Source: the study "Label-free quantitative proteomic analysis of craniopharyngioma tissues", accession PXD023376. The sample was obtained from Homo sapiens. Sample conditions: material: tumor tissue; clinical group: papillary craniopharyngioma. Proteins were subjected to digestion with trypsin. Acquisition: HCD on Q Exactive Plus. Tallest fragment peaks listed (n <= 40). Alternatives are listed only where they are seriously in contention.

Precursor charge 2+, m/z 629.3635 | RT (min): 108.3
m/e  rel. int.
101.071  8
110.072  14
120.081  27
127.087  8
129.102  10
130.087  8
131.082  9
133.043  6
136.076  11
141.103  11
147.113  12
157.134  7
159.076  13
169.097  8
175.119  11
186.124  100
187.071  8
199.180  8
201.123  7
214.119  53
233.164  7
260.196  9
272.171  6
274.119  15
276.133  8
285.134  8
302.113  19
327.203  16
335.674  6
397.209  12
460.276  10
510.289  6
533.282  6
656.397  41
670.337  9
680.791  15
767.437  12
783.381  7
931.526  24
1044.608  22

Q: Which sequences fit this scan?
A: {"NVIFQPVAELK": 0.99}

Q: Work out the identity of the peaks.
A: 186.12 [a2+], 214.12 [b2+], 656.40 [y6+], 120.08 [immonium F], 931.53 [y8+], 1044.61 [y9+], 327.20 [b3+], 147.11 [y1+], 767.44 [y7-NH3+], 397.21 [int(PVAE)], 129.10 [y1-H2O+], 460.28 [y4+], 260.20 [y2+], 101.07 [immonium Q], 276.13 [int(FQ)], 130.09 [y1-NH3+], 510.29 [int(PVAEL)]

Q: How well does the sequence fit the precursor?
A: The m/z calculates to 629.3637, so the error is -0.3 ppm.

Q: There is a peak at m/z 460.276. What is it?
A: The m/z 460.276 peak is y4+, meaning the last 4 residues (AELK), charge 1+.

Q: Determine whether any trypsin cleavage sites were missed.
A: No missed cleavages.

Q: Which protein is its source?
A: ATP-dependent 6-phosphofructokinase, platelet type (PFKP, Q01813), residues 726 to 736.